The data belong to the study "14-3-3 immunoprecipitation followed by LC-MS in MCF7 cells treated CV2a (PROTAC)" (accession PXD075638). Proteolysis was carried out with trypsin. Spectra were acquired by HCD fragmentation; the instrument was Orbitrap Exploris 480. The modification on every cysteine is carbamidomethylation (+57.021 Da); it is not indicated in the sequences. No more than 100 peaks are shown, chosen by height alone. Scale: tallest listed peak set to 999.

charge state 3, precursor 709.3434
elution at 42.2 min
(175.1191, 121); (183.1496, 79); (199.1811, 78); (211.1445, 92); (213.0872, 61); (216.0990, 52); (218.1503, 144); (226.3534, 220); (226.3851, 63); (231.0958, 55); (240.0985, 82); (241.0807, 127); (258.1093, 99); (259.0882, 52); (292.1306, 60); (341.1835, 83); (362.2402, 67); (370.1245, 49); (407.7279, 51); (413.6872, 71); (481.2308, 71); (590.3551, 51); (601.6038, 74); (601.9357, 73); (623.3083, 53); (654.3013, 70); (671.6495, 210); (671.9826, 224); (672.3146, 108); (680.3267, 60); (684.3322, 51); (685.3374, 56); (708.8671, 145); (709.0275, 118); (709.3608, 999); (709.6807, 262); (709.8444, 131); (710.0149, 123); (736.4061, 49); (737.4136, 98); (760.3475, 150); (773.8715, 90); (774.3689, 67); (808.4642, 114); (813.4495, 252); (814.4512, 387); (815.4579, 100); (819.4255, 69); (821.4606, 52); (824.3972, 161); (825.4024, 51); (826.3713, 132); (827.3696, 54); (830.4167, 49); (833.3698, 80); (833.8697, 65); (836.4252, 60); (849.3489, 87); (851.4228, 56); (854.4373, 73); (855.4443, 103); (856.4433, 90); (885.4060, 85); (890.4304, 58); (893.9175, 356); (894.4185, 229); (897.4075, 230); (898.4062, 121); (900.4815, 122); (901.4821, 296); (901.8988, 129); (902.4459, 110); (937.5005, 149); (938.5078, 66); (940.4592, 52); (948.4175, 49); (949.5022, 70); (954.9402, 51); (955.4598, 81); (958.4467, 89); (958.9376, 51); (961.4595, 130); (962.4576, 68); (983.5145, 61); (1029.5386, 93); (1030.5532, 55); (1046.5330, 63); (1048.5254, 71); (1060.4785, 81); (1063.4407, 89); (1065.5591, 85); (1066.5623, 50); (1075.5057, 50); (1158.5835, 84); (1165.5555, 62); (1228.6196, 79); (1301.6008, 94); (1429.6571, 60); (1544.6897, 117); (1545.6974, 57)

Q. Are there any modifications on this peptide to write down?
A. No modifications to list.

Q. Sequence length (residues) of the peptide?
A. The peptide has 18 residues.

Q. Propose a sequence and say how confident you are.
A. IPLHNEDAFQHGICFEAK
P(correct): 0.99

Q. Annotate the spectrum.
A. {"183.15": "a2", "211.14": "b2", "218.15": "y2", "481.23": "y8++", "601.60": "y15+++", "601.94": "y15+++ isotope", "654.30": "y5", "671.65": "y17+++", "671.98": "y17+++ isotope", "672.31": "y17+++ 2nd isotope", "680.33": "b12++", "824.40": "y7", "825.40": "y7 isotope", "833.37": "y14++", "833.87": "y14++ isotope", "890.43": "b8", "901.90": "y15++", "954.94": "b16++", "958.45": "y16++", "961.46": "y8", "962.46": "y8 isotope", "1165.56": "b10"}
Probably mixed in: VKLDHDGAILDVDEDDVEK (3+), giving b8 836.43, y7 849.35, y8 948.42, y9 1063.44